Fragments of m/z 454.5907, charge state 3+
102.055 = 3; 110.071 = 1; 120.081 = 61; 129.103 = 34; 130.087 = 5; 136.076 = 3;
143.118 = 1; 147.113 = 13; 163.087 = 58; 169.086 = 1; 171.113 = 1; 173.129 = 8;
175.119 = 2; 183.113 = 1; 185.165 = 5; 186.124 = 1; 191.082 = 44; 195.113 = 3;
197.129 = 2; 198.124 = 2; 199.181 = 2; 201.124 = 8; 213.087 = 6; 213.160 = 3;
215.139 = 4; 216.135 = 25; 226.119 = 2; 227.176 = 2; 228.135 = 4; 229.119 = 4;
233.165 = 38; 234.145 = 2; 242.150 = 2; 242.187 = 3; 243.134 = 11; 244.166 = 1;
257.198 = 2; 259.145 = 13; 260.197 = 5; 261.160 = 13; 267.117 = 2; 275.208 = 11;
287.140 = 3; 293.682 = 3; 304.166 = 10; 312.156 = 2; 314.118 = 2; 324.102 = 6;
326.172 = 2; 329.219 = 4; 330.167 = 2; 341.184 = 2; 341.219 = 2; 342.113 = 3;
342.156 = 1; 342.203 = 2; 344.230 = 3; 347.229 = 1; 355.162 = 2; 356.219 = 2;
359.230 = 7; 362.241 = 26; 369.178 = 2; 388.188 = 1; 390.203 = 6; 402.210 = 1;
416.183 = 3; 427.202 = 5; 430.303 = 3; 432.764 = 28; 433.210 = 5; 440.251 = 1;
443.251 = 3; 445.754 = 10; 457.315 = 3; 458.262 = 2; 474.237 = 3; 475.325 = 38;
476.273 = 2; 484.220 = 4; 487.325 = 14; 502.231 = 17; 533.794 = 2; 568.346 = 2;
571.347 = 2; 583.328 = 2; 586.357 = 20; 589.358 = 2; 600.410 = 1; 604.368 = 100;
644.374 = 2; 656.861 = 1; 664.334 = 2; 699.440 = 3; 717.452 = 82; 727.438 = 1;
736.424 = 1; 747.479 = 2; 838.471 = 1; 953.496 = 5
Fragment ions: 147.113 (y1 +K); 275.208 (y2 +K); 475.325 (y4 +SL); 604.368 (y5 +E); 717.452 (y6 +L); 359.230 (y6²⁺); 129.103 (y1-H2O); 130.087 (y1-NH3); 257.198 (y2-H2O); 457.315 (y4-H2O); 586.357 (y5-H2O); 293.682 (y5-H2O²⁺); 699.440 (y6-H2O); 458.262 (y8-H2O²⁺); 571.347 (y10-H2O²⁺); 312.156 (internal ISE-H2O); 329.219 (internal SLK); 330.167 (internal ISE); 443.251 (internal IISE); 102.055 (E immonium)
Peptide: W[+15.9949]IISELESLKK (fairly high)
PTMs: oxidation on W1
Precursor error: -7.3 ppm
Matched intensity: 38%
Backbone bonds with an ion: 5 of 10
Stretches of unproven order: W1-E5, S8-L9

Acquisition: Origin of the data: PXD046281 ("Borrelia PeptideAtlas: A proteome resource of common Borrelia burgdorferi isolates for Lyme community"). The sample was taken from Borreliella burgdorferi. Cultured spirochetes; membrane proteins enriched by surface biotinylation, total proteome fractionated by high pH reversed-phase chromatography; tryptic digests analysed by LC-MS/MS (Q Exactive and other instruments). Sample details: run type: fraction series; strain: B31-5A4; extract: total proteome, high pH reversed-phase fractionation; fraction: fraction 6.